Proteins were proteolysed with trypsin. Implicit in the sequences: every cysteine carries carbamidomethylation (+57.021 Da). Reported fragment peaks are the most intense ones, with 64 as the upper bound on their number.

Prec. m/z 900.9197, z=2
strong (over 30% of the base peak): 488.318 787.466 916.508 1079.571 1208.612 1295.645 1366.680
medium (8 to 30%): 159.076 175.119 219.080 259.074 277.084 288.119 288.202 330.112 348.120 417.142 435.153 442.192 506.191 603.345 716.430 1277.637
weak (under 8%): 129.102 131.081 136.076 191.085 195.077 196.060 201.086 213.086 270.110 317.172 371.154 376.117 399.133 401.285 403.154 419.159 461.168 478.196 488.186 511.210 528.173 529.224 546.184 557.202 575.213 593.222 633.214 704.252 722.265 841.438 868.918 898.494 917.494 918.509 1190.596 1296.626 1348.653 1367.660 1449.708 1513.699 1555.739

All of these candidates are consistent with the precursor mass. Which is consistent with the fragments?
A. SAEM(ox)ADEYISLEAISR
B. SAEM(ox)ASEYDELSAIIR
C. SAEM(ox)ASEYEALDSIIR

C, namely SAEM(ox)ASEYEALDSIIR. Series b and y, matched ions: 8 for A, 15 for B and 18 for C.

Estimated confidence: 99%
Identified fragments: a2 131.081, Y immonium 136.076, b2 159.076, y1 175.119, internal-M(ox)A-CO 191.085, internal-AE 201.086, internal-M(ox)A 219.080, internal-EM(ox)-H2O 259.074, b3-H2O 270.110, internal-EM(ox) 277.084, b3 288.119, y2 288.202, internal-AEM(ox)-H2O 330.112, internal-AEM(ox) 348.120, b4-CH4SO 371.154, y3 401.285, b4-H2O 417.142, internal-AEM(ox)A 419.159, b4 435.153, b5-CH4SO 442.192, a5 478.196, y4 488.318, b5 506.191, b6-CH4SO 529.224, b6-H2O 575.213, b6 593.222, y5 603.345, b7-H2O 704.252, y6 716.430, b7 722.265, y7 787.466, p-CH4SO^2 868.918, y8-H2O 898.494, y8 916.508, y9 1079.571, y10-H2O 1190.596, y10 1208.612, y11-H2O 1277.637, y11 1295.645, y12 1366.680